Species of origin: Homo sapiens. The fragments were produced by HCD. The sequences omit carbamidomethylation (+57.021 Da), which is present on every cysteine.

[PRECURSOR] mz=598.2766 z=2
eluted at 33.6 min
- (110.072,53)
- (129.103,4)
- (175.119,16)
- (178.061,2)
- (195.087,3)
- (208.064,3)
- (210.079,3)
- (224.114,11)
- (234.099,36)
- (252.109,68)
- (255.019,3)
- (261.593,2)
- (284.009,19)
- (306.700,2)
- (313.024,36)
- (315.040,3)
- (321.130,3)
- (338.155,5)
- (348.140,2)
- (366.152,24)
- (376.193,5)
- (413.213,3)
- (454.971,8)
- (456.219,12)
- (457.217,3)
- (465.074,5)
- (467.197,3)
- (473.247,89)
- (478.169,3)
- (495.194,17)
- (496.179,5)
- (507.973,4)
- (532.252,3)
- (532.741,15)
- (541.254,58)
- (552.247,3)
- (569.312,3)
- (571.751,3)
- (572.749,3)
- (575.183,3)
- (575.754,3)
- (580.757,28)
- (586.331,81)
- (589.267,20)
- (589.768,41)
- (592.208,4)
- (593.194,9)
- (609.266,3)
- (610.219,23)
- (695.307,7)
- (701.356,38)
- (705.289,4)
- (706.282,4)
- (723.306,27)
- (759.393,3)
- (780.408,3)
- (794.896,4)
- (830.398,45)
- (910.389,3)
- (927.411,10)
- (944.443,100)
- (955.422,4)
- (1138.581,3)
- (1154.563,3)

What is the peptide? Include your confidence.
GGHNEDLPSNR
Match probability: 99%

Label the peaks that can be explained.
y1	175.119
y3	376.193
y4	473.247
y5	586.331
y6	701.356
y7	830.398
y8	944.443
y9(2+)	541.254
b3	252.109
b4	366.152
b5	495.194
b6	610.219
b7	723.306
y4-NH3	456.219
y8-NH3	927.411
y9-H2O(2+)	532.252
y9-NH3(2+)	532.741
b3-H2O	234.099
b4-H2O	348.140
b5-NH3	478.169
b6-H2O	592.208
b6-NH3	593.194
b7-H2O	705.289
b7-NH3	706.282
a3	224.114
a4	338.155
a5	467.197
a7	695.307
prec-H2O(2+)	589.267
prec-NH3(2+)	589.768
int(GH)	195.087
int(HNED)	496.179
H immonium	110.072

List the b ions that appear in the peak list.
b3, b4, b5, b6 and b7.

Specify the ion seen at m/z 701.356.
m/z 701.356 is labelled y6, which refers to the last 6 residues (DLPSNR), charge 1+.

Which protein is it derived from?
BUD13 homolog (BUD13, Q9BRD0), residues 107 to 117.

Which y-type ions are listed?
y1, y3, y4, y5, y6, y7, y8 and y9.